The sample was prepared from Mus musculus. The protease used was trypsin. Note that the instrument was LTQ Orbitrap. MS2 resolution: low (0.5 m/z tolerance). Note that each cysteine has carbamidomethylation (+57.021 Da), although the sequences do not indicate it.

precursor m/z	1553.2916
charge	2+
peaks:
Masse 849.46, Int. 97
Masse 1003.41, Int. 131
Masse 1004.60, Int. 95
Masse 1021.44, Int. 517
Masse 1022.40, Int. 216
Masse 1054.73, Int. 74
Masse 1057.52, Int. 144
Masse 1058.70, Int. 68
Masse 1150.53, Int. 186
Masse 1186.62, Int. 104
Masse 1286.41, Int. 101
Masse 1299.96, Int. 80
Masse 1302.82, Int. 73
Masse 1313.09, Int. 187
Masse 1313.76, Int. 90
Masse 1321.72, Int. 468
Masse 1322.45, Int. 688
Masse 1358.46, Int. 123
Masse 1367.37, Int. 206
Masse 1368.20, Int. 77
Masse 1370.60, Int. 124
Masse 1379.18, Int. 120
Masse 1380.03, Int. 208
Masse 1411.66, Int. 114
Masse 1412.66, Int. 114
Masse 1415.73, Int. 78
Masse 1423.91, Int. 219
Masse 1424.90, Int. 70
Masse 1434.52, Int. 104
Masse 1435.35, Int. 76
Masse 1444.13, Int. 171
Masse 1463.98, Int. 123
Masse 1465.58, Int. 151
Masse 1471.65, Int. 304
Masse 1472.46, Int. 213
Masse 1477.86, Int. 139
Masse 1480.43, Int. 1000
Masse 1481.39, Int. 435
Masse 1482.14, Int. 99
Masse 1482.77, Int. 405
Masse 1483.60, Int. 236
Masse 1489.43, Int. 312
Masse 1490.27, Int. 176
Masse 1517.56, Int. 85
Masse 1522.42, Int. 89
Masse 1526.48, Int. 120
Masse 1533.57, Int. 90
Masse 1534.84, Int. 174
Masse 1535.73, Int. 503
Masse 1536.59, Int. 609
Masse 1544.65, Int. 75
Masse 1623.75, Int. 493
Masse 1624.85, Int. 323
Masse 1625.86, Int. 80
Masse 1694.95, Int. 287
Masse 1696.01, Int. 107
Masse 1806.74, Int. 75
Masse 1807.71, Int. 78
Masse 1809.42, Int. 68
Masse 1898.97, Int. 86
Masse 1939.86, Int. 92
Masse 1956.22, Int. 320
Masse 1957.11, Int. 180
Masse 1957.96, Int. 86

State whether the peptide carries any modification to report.
No reportable modification.

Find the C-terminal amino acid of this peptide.
It is lysine (K).

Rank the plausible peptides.
YGKDATNVGDEGGFAPNILENKEALELLK (confidence 99%)

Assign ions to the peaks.
849.46 = b8, 1003.41 = b10-H2O, 1004.60 = b10-H2O iso1, 1021.44 = b10, 1022.40 = b10 iso1, 1057.52 = y9, 1058.70 = y9 iso1, 1150.53 = b11, 1186.62 = y10, 1286.41 = y24^2, 1299.96 = y11, 1302.82 = b25^2, 1321.72 = y25^2, 1367.37 = b26^2, 1379.18 = y26^2, 1411.66 = b14, 1412.66 = y12, 1423.91 = b27^2, 1465.58 = b15-NH3, 1471.65 = y28^2, 1480.43 = b28^2, 1482.77 = b15, 1483.60 = b15 iso1, 1623.75 = y14, 1624.85 = y14 iso1, 1694.95 = y15, 1696.01 = y15 iso1, 1806.74 = b18, 1807.71 = b18 iso1, 1898.97 = y17, 1956.22 = y18, 1957.11 = y18 iso1

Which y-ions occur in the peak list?
y9, y10, y11, y12, y14, y15, y17, y18, y24, y25, y26 and y28.

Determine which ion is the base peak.
Peak m/z 1480.43 -> b28^2: the first 28 residues (YGKDATNVGDEGGFAPNILENKEALELL), charge 2+.

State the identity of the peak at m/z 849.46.
m/z 849.46 corresponds to b8, i.e. the first 8 residues (YGKDATNV), charge 1+.